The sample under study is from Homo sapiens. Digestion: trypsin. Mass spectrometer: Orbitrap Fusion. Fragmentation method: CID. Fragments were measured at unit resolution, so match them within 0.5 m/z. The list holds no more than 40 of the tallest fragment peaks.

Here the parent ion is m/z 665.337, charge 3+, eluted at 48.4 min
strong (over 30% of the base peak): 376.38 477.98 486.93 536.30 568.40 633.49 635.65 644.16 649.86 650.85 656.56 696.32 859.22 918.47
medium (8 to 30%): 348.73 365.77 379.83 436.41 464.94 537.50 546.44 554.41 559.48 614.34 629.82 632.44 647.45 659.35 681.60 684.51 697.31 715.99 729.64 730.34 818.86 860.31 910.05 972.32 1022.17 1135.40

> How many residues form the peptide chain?
A total of 11 residues.

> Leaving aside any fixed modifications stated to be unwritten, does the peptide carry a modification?
Yes. Modification list: a TMT 6/10/11-plex tag on the N-terminus, carbamidomethylation on C9, carbamidomethylation on C10 and a TMT 6/10/11-plex tag on K11.

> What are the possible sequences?
[+229.1629]-RENELTYYC[+57.0215]C[+57.0215]K[+229.1629] (confidence 99%)

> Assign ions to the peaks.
[(376.38, "y1"), (536.30, "y2"), (696.32, "y3"), (348.73, "y3^2"), (859.22, "y4"), (379.83, "b4^2"), (436.41, "b5^2"), (972.32, "b6"), (486.93, "b6^2"), (1135.40, "b7"), (568.40, "b7^2"), (649.86, "b8^2"), (729.64, "b9^2"), (559.48, "b7-H2O^2"), (659.35, "prec-H2O^3"), (537.50, "y2 iso1"), (697.31, "y3 iso1"), (860.31, "y4 iso1")]

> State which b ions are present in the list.
b4, b5, b6, b7, b8 and b9.

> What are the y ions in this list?
y1, y2, y3 and y4.